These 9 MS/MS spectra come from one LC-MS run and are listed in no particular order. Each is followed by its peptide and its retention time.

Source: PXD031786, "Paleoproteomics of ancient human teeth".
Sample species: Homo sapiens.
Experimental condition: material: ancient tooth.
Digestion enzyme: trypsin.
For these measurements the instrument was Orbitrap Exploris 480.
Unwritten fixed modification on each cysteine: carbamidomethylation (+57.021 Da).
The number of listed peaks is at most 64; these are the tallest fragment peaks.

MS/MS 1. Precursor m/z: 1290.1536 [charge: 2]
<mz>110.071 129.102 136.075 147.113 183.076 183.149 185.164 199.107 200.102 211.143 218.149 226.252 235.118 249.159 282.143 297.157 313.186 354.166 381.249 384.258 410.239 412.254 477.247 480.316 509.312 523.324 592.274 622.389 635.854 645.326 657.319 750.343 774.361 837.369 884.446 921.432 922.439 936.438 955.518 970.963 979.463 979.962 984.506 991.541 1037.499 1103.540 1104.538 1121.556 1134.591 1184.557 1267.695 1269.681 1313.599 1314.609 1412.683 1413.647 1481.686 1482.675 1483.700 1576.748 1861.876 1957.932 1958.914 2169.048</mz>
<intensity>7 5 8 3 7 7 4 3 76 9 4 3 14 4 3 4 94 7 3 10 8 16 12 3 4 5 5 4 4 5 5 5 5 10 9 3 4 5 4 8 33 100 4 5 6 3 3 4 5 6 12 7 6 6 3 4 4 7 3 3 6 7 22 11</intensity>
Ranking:
1. AQLVPLPPSTYVEFTVSGTDCVAK - 99%
Peak identities: 147.113 -> y1 | 218.149 -> y2 | 477.247 -> y4 | 592.274 -> y5 | 750.343 -> y7 | 837.369 -> y8 | 936.438 -> y9 | 1037.499 -> y10 | 1184.557 -> y11 | 1313.599 -> y12 | 1412.683 -> y13 | 1957.932 -> y18 | 979.463 -> y18^2 | 200.102 -> b2 | 313.186 -> b3 | 412.254 -> b4 | 509.312 -> b5 | 622.389 -> b6 | 129.102 -> y1-H2O | 183.076 -> b2-NH3 | 384.258 -> a4 | 183.149 -> int. PL-CO | 211.143 -> int. PL | 282.143 -> int. PPS | 645.326 -> int. PPSTYV | 136.075 -> Y immonium | 1314.609 -> y12 M+1
Retention time: 30.2 min

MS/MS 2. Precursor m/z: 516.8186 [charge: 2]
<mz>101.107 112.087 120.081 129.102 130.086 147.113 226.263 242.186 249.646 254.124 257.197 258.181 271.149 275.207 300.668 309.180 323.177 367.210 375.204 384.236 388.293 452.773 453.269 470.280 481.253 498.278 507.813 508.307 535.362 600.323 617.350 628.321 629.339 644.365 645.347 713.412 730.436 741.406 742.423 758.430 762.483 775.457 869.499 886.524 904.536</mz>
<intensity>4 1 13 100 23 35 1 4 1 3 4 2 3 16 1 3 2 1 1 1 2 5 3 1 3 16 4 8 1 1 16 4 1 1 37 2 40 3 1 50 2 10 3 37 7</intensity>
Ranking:
1. NRLNFLKK - 99%
Peak identities: 147.113 -> y1 | 275.207 -> y2 | 388.293 -> y3 | 535.362 -> y4 | 762.483 -> y6 | 271.149 -> b2 | 384.236 -> b3 | 498.278 -> b4 | 249.646 -> b4^2 | 645.347 -> b5 | 323.177 -> b5^2 | 758.430 -> b6 | 886.524 -> b7 | 129.102 -> y1-H2O | 130.086 -> y1-NH3 | 257.197 -> y2-H2O | 258.181 -> y2-NH3 | 254.124 -> b2-NH3 | 367.210 -> b3-NH3 | 481.253 -> b4-NH3 | 628.321 -> b5-NH3 | 741.406 -> b6-NH3 | 869.499 -> b7-NH3 | 470.280 -> a4 | 617.350 -> a5 | 730.436 -> a6 | 507.813 -> prec-H2O^2 | 508.307 -> prec-NH3^2 | 242.186 -> int. LK | 375.204 -> int. LNF | 101.107 -> K immonium | 112.087 -> R-NH3 immonium | 120.081 -> F immonium
Retention time: 11.0 min

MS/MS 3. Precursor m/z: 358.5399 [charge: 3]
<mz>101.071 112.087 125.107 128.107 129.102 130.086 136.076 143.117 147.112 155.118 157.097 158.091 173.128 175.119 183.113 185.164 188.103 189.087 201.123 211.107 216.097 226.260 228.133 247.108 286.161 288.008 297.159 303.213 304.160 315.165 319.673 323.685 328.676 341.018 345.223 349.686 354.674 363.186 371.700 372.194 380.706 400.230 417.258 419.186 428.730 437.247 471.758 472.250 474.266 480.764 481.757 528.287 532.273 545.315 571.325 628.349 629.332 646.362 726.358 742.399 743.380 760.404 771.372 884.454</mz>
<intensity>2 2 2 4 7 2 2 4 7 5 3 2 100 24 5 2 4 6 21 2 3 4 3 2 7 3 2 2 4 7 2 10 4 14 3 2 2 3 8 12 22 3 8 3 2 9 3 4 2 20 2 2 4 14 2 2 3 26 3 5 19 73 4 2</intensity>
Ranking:
1. LSINTQNKR - 99%
Peak identities: 175.119 -> y1 | 303.213 -> y2 | 417.258 -> y3 | 545.315 -> y4 | 646.362 -> y5 | 323.685 -> y5^2 | 760.404 -> y6 | 380.706 -> y6^2 | 437.247 -> y7^2 | 480.764 -> y8^2 | 201.123 -> b2 | 158.091 -> y1-NH3 | 400.230 -> y3-NH3 | 528.287 -> y4-NH3 | 628.349 -> y5-H2O | 629.332 -> y5-NH3 | 742.399 -> y6-H2O | 743.380 -> y6-NH3 | 371.700 -> y6-H2O^2 | 372.194 -> y6-NH3^2 | 428.730 -> y7-NH3^2 | 471.758 -> y8-H2O^2 | 472.250 -> y8-NH3^2 | 183.113 -> b2-H2O | 173.128 -> a2 | 188.103 -> int. NT-CO | 216.097 -> int. NT | 228.133 -> int. IN | 315.165 -> int. SIN | 101.071 -> Q immonium | 112.087 -> R-NH3 immonium
Retention time: 8.2 min

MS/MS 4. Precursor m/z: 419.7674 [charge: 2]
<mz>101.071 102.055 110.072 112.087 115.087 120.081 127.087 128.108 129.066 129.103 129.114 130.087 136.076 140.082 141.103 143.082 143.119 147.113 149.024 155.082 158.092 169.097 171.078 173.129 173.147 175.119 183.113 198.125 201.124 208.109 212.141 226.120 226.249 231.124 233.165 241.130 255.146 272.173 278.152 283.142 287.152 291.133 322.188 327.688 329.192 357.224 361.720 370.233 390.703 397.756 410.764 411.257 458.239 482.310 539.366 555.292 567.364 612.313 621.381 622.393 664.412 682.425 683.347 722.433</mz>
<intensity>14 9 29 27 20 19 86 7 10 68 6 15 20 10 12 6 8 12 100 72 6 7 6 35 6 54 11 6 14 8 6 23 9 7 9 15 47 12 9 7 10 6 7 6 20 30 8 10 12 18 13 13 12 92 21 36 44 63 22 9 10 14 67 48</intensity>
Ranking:
1. VTRPLPR - 95%
Peak identities: 175.119 -> y1 | 272.173 -> y2 | 482.310 -> y4 | 370.233 -> y6^2 | 201.124 -> b2 | 357.224 -> b3 | 567.364 -> b5 | 664.412 -> b6 | 158.092 -> y1-NH3 | 255.146 -> y2-NH3 | 621.381 -> y5-NH3 | 722.433 -> y6-NH3 | 361.720 -> y6-NH3^2 | 183.113 -> b2-H2O | 173.129 -> a2 | 539.366 -> a5 | 410.764 -> prec-H2O^2 | 411.257 -> prec-NH3^2 | 112.087 -> R-NH3 immonium | 129.114 -> R immonium
Retention time: 7.7 min

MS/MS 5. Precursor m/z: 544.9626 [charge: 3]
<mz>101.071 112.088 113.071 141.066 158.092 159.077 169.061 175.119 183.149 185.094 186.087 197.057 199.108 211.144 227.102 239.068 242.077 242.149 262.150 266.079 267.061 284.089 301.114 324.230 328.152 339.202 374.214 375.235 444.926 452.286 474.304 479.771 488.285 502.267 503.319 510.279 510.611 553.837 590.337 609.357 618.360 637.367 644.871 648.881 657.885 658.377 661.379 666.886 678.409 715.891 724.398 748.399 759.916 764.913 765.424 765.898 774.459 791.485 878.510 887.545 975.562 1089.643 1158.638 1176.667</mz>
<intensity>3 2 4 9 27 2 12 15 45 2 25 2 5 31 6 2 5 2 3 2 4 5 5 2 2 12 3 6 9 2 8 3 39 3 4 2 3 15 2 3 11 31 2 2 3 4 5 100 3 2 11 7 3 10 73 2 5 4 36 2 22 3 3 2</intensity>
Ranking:
1. NADPETTLLAYLRR - 99%
Peak identities: 175.119 -> y1 | 678.409 -> y5 | 791.485 -> y6 | 503.319 -> y8^2 | 553.837 -> y9^2 | 618.360 -> y10^2 | 666.886 -> y11^2 | 444.926 -> y11^3 | 724.398 -> y12^2 | 759.916 -> y13^2 | 186.087 -> b2 | 301.114 -> b3 | 590.337 -> y4-NH3 | 661.379 -> y5-NH3 | 774.459 -> y6-NH3 | 887.545 -> y7-NH3 | 1089.643 -> y9-NH3 | 609.357 -> y10-H2O^2 | 657.885 -> y11-H2O^2 | 658.377 -> y11-NH3^2 | 715.891 -> y12-NH3^2 | 169.061 -> b2-NH3 | 284.089 -> b3-NH3 | 158.092 -> a2 | 328.152 -> int. PET | 112.088 -> R-NH3 immonium
Retention time: 28.9 min

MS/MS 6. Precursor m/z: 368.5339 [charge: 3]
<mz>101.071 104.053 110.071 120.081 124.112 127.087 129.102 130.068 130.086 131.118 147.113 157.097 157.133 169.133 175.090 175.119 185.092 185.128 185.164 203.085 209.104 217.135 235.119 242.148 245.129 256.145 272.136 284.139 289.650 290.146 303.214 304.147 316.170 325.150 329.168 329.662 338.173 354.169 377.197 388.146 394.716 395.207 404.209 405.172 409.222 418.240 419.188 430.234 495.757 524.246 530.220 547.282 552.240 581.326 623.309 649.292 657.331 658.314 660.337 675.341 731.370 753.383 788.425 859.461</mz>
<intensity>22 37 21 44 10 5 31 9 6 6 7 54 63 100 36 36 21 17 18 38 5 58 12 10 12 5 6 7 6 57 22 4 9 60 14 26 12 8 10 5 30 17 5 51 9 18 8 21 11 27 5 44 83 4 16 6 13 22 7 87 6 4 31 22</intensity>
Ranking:
1. LMALQEDRK - 99%
Peak identities: 147.113 -> y1 | 303.214 -> y2 | 418.240 -> y3 | 547.282 -> y4 | 675.341 -> y5 | 338.173 -> y5^2 | 788.425 -> y6 | 394.716 -> y6^2 | 859.461 -> y7 | 430.234 -> y7^2 | 495.757 -> y8^2 | 245.129 -> b2 | 316.170 -> b3 | 129.102 -> y1-H2O | 130.086 -> y1-NH3 | 657.331 -> y5-H2O | 658.314 -> y5-NH3 | 329.168 -> y5-H2O^2 | 329.662 -> y5-NH3^2 | 217.135 -> a2 | 101.071 -> Q immonium | 104.053 -> M immonium
Retention time: 11.4 min

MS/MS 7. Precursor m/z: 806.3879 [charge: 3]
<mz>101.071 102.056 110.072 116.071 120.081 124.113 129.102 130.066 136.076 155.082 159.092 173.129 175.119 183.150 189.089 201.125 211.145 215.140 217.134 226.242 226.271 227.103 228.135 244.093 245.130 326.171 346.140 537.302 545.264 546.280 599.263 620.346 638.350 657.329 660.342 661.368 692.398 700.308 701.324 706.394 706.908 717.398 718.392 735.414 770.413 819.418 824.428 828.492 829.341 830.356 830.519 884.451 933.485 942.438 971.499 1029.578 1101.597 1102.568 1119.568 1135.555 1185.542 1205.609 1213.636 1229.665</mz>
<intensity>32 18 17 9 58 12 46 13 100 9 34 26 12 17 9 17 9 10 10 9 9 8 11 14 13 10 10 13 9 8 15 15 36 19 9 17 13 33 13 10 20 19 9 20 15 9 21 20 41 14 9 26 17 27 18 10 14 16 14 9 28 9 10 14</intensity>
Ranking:
1. DTFVKLDNWLNELETYCTR - 99%
Peak identities: 175.119 -> y1 | 599.263 -> y4 | 700.308 -> y5 | 829.341 -> y6 | 942.438 -> y7 | 1185.542 -> y9 | 819.418 -> b7 | 933.485 -> b8 | 1119.568 -> b9 | 346.140 -> b3-H2O | 189.089 -> a2 | 102.056 -> E immonium | 120.081 -> F immonium | 136.076 -> Y immonium | 159.092 -> W immonium
Retention time: 31.1 min

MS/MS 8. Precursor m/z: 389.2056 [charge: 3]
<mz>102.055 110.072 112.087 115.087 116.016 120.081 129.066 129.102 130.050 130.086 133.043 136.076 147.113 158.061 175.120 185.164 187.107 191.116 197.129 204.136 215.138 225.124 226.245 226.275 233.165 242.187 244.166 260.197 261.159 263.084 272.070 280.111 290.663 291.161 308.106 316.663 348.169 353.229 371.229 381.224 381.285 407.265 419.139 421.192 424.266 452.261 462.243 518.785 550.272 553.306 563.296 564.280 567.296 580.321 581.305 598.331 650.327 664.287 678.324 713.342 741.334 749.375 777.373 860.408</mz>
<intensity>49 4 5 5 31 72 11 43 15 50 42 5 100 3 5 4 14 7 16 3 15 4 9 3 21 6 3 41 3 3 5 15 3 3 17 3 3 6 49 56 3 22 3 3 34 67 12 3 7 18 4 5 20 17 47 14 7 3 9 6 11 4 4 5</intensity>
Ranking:
1. ELRAECFIK - 99%
Peak identities: 147.113 -> y1 | 260.197 -> y2 | 407.265 -> y3 | 204.136 -> y3^2 | 567.296 -> y4 | 462.243 -> y7^2 | 518.785 -> y8^2 | 129.102 -> y1-H2O | 130.086 -> y1-NH3 | 242.187 -> y2-H2O | 550.272 -> y4-NH3 | 678.324 -> y5-H2O | 225.124 -> b2-H2O | 381.224 -> b3-H2O | 191.116 -> b3-H2O^2 | 452.261 -> b4-H2O | 581.305 -> b5-H2O | 741.334 -> b6-H2O | 102.055 -> a1 | 215.138 -> a2 | 233.165 -> int. FI-CO | 261.159 -> int. FI | 280.111 -> int. CF-CO | 308.106 -> int. CF | 421.192 -> int. CFI | 112.087 -> R-NH3 immonium | 120.081 -> F immonium | 133.043 -> C(cam) immonium
Retention time: 17.3 min

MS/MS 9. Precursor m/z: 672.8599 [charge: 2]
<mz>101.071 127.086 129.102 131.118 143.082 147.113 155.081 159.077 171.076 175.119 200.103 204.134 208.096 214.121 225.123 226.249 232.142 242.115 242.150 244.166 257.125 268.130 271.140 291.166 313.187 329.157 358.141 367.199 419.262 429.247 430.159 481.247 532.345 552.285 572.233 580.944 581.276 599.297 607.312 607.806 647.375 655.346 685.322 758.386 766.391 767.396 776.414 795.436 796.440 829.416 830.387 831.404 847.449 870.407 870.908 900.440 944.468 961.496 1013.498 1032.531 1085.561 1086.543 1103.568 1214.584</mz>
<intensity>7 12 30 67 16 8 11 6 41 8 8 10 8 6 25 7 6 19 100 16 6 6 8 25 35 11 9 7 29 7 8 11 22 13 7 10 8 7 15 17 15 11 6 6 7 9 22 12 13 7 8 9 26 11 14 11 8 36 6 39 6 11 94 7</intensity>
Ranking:
1. LQAANAEDIKSGK - 99%
Peak identities: 147.113 -> y1 | 204.134 -> y2 | 291.166 -> y3 | 419.262 -> y4 | 532.345 -> y5 | 647.375 -> y6 | 776.414 -> y7 | 847.449 -> y8 | 961.496 -> y9 | 481.247 -> y9^2 | 1032.531 -> y10 | 1103.568 -> y11 | 552.285 -> y11^2 | 242.150 -> b2 | 313.187 -> b3 | 129.102 -> y1-H2O | 944.468 -> y9-NH3 | 1085.561 -> y11-H2O | 1086.543 -> y11-NH3 | 607.312 -> y12-H2O^2 | 607.806 -> y12-NH3^2 | 225.123 -> b2-NH3 | 367.199 -> b4-NH3 | 143.082 -> int. AA | 200.103 -> int. QA | 257.125 -> int. AAN | 271.140 -> int. QAA | 430.159 -> int. NAED | 101.071 -> Q immonium
Retention time: 9.6 min